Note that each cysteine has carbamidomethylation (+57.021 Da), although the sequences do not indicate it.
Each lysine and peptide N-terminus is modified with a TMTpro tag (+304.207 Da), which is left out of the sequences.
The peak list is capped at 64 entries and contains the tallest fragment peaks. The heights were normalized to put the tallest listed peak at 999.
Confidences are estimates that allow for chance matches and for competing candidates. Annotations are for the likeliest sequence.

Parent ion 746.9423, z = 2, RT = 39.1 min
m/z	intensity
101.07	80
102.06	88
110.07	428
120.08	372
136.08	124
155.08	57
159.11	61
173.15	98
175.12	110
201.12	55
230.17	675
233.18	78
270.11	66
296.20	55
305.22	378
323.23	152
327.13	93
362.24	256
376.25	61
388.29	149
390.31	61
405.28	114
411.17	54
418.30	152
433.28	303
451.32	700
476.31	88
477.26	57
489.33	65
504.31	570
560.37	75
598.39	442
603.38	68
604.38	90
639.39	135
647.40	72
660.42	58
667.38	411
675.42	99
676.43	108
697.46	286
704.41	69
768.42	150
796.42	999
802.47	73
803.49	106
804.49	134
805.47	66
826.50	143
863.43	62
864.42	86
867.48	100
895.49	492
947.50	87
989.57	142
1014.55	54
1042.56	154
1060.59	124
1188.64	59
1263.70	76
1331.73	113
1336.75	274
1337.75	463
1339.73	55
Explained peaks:
m/z 451.32: y(1)
m/z 598.39: y(2)
m/z 697.46: y(3)
m/z 826.50: y(4)
m/z 989.57: y(5)
m/z 362.24: b(1)
m/z 433.28: b(2)
m/z 504.31: b(3)
m/z 667.38: b(4)
m/z 796.42: b(5)
m/z 895.49: b(6)
m/z 1042.56: b(7)
m/z 405.28: a(2)
m/z 476.31: a(3)
m/z 768.42: a(5)
m/z 102.06: immonium E
m/z 120.08: immonium F
m/z 136.08: immonium Y
m/z 305.22: intact tag
Interpretation: GAAYEVFK (firm, 99%)
Molecular formula: C58[13C]14H111N11[15N]4O18 | Calculated mass: 1491.8583 Da | Mass error: +7.9 ppm | Explained intensity: 54% | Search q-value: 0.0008 | Protein match: ATP-dependent translocase ABCB1 (Abcb1a, P21447) | Taxon: Mus musculus | Observed mass: 1491.870 Da

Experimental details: Sample from Mus musculus. Experimental condition: material: medial prefrontal cortex. Peptides were produced with trypsin as the protease. The instrument used was Orbitrap Fusion Lumos.